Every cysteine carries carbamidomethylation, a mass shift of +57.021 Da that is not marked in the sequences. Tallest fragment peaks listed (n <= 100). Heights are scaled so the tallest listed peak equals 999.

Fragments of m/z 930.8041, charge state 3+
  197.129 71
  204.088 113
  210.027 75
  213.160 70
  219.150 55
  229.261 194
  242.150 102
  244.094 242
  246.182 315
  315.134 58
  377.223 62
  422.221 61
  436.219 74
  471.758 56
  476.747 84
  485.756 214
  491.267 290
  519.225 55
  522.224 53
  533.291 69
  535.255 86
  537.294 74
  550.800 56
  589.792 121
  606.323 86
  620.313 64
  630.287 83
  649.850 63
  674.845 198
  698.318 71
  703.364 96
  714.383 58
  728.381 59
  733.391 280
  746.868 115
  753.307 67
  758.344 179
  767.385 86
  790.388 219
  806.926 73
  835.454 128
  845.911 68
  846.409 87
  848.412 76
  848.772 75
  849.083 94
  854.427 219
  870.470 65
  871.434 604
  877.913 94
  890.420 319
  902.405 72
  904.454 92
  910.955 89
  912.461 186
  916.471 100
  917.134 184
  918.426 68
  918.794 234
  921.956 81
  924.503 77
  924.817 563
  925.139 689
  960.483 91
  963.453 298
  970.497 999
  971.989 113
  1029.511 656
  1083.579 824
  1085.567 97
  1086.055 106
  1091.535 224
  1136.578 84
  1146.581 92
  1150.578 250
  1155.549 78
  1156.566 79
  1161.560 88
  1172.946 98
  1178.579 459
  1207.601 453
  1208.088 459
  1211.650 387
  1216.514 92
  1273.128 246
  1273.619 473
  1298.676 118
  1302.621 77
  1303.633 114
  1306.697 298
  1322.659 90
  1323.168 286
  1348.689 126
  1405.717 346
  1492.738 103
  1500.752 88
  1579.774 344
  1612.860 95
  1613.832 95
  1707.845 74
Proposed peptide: GTGREQ[Deamidated]QIVIQSSGGLSKDDIENMVK, probability 90%
Molecular formula: C115H196N34O44S
Intensity explained: 71%
Bond coverage: 19 of 25
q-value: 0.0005
Protein match: Stress-70 protein, mitochondrial (Hspa9, P38647)
Protein's organism: Mus musculus
Precursor neutral mass: 2789.390 Da
Residues the ladder does not order: G1-Q6, G15-L16
Interpreted peaks:
213.160 int. IV
242.150 int. QI
244.094 int. EN
246.182 y2
377.223 y3
436.219 b8++
476.747 b9-H2O++
485.756 b9++
491.267 y4
533.291 b10-H2O++
589.792 y10++
606.323 b11++
620.313 y5
630.287 b6
649.850 b12++
674.845 y12++
703.364 y13++
733.391 y6
746.868 y14++
758.344 b7
790.388 y15++
806.926 b16++
845.911 y16-NH3++
846.409 y16-NH3++ isotope
848.412 y7
854.427 y16++
871.434 b8
910.955 y17++
924.817 precursor-H2O+++
925.139 precursor-NH3+++
960.483 y18++
963.453 y8
970.497 b9
971.989 b19++
1029.511 b20++
1083.579 b10
1086.055 b21++
1091.535 y9
1136.578 y21-H2O++
1150.578 b22++
1161.560 y10-NH3
1178.579 y10
1207.601 b23++
1211.650 b11
1273.128 b24++
1273.619 b24++ isotope
1298.676 b12
1322.659 b25++
1348.689 y12
1405.717 y13
1492.738 y14
1579.774 y15
1612.860 b16
1707.845 y16

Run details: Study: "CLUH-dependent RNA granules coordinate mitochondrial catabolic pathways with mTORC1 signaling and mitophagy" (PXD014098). Sample species: Mus musculus. Sample details: material: primary hepatocytes; genotype: liver-specific Cluh knockout. Peptides were generated by digestion with trypsin. Data were collected with HCD fragmentation on Q Exactive.